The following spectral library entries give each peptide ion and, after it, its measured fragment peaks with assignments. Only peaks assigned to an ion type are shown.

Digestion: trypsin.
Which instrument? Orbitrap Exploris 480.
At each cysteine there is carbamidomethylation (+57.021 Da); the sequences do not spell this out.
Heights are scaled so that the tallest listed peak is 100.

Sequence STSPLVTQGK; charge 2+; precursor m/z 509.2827
129.103   15 y1-H2O;
161.092   31 a2;
171.076   100 b2-H2O;
189.087   21 b2;
258.108   53 b3-H2O;
332.191   17 y3;
371.726   80 y7++;
433.240   62 y4;
532.309   63 y5;
645.397   41 y6;
742.445   73 y7;
829.473   50 y8
Reliability: 99%

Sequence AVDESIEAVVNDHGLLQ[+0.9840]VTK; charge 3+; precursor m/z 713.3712
129.102   7 y1-H2O;
130.087   4 y1-NH3;
143.118   100 a2;
147.113   11 y1;
171.113   37 b2;
173.128   6 int. SI-CO;
201.088   8 int. EA;
201.123   9 int. SI;
215.103   4 int. VD;
217.082   7 int. ES;
243.134   7 int. IE;
245.076   18 int. DE;
248.161   20 y2;
286.140   15 b3;
314.098   17 int. DES-H2O;
314.170   6 int. IEA;
330.167   7 int. ESI;
332.108   19 int. DES;
347.231   8 y3;
401.200   6 int. SIEA;
476.269   3 y4;
563.299   5 y10++;
612.832   12 y11++;
697.885   8 y13++;
753.405   5 y14-H2O++;
759.464   10 y7;
762.412   10 y14++;
818.947   5 y15++;
862.468   10 y16++;
896.519   13 y8;
984.504   7 y18++;
1125.578   15 y10;
1224.658   26 y11;
1323.728   10 y12;
1394.755   10 y13
Reliability: 98%

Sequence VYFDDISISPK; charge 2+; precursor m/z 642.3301
120.082   27 Imm-F;
136.076   100 Imm-Y;
235.144   85 a2;
331.199   48 y3;
531.319   25 y5;
644.400   31 y6;
874.465   37 y8;
1021.527   51 y9
Reliability: 99%